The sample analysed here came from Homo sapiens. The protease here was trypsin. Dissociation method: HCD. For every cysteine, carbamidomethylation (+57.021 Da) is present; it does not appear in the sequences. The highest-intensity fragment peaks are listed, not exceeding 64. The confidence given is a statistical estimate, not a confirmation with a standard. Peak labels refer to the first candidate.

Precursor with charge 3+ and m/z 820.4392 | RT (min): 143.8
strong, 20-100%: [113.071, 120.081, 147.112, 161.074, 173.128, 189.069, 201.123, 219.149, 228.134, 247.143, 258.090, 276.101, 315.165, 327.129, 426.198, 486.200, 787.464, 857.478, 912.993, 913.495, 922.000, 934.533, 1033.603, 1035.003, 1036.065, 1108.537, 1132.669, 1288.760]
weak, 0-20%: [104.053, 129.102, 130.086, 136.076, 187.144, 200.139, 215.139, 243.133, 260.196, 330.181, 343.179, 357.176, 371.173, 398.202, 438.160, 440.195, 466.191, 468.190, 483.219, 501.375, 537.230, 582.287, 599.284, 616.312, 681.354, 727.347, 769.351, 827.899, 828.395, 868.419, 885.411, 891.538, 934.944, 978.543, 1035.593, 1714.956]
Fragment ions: 104.053 = M immonium, 120.081 = F immonium, 129.102 = y1-H2O, 130.086 = y1-NH3, 147.112 = y1, 161.074 = a2, 173.128 = int. SL-CO, 187.144 = y3(2+), 189.069 = b2, 200.139 = int. LN-CO, 201.123 = int. SL, 215.139 = int. LE-CO, 219.149 = int. VF-CO, 228.134 = int. LN, 243.133 = int. LE, 247.143 = int. VF, 258.090 = b3-H2O, 260.196 = y2, 276.101 = b3, 315.165 = int. SLN, 327.129 = int. PDN, 357.176 = int. NLE, 371.173 = b4-H2O, 426.198 = int. PDNV, 483.219 = int. PDNVG, 486.200 = b5-NH3, 501.375 = y4, 582.287 = int. PDNVGV, 599.284 = b6-NH3, 616.312 = b6, 727.347 = b7-H2O, 787.464 = y7, 857.478 = y16(2+), 912.993 = y17-H2O(2+), 913.495 = y17-H2O(2+) M+1, 922.000 = y17(2+), 934.533 = y8, 978.543 = y18(2+), 1033.603 = y9, 1035.003 = b20-NH3(2+), 1132.669 = y10, 1288.760 = y12
Call: GMSLNLEPDNVGVVVFGNDKLIK as its M+1 isotope
Confidence in the match: very likely
Theoretical neutral mass: 2457.2937 Da
Cleavages seen: 14 of 22
From protein: ATP synthase F(1) complex subunit alpha, mitochondrial (ATP5F1A, P25705)
Location: 104-126
Taxon: Homo sapiens
Measured neutral mass: 2458.296 Da (M+1 peak)